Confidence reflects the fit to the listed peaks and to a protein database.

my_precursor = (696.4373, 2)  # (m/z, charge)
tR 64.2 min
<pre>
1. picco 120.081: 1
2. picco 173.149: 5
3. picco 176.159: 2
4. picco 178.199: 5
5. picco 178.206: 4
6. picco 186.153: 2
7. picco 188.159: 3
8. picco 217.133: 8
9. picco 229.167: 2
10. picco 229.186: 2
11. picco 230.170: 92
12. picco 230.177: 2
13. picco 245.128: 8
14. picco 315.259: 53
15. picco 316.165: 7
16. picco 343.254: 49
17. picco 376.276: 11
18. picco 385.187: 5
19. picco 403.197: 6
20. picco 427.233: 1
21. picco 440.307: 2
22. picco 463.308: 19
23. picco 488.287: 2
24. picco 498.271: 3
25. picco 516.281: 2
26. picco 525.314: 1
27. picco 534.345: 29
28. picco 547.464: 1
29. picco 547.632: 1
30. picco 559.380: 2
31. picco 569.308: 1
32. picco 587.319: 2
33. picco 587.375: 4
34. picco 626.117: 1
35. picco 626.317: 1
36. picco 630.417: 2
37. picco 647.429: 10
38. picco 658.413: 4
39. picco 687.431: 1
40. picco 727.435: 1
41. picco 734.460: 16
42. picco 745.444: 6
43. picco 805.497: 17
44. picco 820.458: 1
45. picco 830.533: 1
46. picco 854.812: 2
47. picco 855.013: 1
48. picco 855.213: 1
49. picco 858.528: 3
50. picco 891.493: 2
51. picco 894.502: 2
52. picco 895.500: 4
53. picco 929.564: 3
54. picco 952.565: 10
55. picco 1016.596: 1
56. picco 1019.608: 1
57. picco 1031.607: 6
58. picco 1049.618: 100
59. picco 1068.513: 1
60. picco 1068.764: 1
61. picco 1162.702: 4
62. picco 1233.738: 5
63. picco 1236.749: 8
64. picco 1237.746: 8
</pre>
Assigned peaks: 120.081 immonium F; 217.133 PF-CO internal; 230.170 intact tag; 245.128 PF internal; 315.259 a1; 316.165 PFA internal; 343.254 b1; 376.276 y1; 403.197 PFAS internal; 440.307 b2; 463.308 y2; 516.281 PFASI internal; 525.314 y8++; 534.345 y3; 559.380 a3; 587.319 PFASIA internal; 587.375 b3; 630.417 a4; 647.429 y4; 658.413 b4; 687.431 parent-H2O++; 727.435 b5-H2O; 734.460 y5; 745.444 b5; 805.497 y6; 830.533 a6; 858.528 b6; 929.564 b7; 952.565 y7; 1016.596 b8; 1031.607 y8-H2O; 1049.618 y8
Assignment: (+229.16)-IPFASIASK(+229.16), probability 99%
Elemental formula: C60[13C]8H112N12[15N]2O16
Calculated mass: 1390.8590 Da
Precursor mass error: +0.8 ppm
Intensity explained: 85%
Cleavages seen: 8 of 8
Protein: Glycogen debranching enzyme (Agl, F8VPN4)
Protein's organism: Mus musculus
Precursor neutral mass: 1390.860 Da
Order not fixed by the main ion series: none

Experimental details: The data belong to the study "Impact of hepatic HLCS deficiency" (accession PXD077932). The origin of the sample is Mus musculus. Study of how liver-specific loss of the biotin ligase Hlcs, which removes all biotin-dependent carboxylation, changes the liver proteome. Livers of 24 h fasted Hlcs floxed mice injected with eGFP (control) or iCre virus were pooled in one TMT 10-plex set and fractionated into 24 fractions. Conditions of this sample: run type: fraction series; material: liver; genotype: Hlcs floxed; time: 24 h fasted; tmt mix: eGFP-injected control and iCre-injected Hlcs liver knockout; fraction: 24. Cleavage enzyme: trypsin. Instrument: Orbitrap Fusion Lumos (fragmentation by HCD).